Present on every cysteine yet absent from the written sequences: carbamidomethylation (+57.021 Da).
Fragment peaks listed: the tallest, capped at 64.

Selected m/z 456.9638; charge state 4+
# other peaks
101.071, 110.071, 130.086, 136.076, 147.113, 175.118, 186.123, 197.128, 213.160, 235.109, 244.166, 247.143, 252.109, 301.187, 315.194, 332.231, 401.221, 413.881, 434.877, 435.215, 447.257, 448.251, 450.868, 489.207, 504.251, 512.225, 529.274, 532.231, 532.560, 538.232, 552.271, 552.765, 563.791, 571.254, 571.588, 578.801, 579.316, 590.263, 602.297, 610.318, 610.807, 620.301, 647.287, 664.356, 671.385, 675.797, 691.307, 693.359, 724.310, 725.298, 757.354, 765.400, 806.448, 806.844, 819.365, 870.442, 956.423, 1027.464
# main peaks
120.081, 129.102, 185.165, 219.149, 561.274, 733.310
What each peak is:
mz,ion
120.081,F immonium
129.102,y1-H2O
733.310,y13++
185.165,a2
538.232,y14+++
147.113,y1
675.797,y12++
806.844,y14++
435.215,b8++
110.071,H immonium
130.086,y1-NH3
691.307,y6
301.187,y3
489.207,y13+++
450.868,y12+++
571.588,y15+++ iso1
332.231,a3
647.287,y11++
571.254,y15+++
819.365,y7
213.160,b2
956.423,y8
724.310,y13-H2O++
1027.464,y9
244.166,y2
101.071,Q immonium
590.263,y5
Sequence: IVFDGHEAHQTCEGPK (high)
Modifications: only the fixed ones | Calculated monoisotopic mass: 1823.8261 Da | Precursor mass error: +0.0 ppm | Share of listed intensity explained: 61% | Measured neutral mass: 1823.826 Da | Residues the ladder does not order: H6-E7, C12-E13
Apparently also in the isolation window: FVNHLM[+15.9949]YDGKK/3 at m/z 456.56, with b2 247.143, y4 447.257, y5 610.318, y6 757.354, y7 870.442

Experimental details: The sample was digested using trypsin. Instrument: Orbitrap Exploris 480, HCD.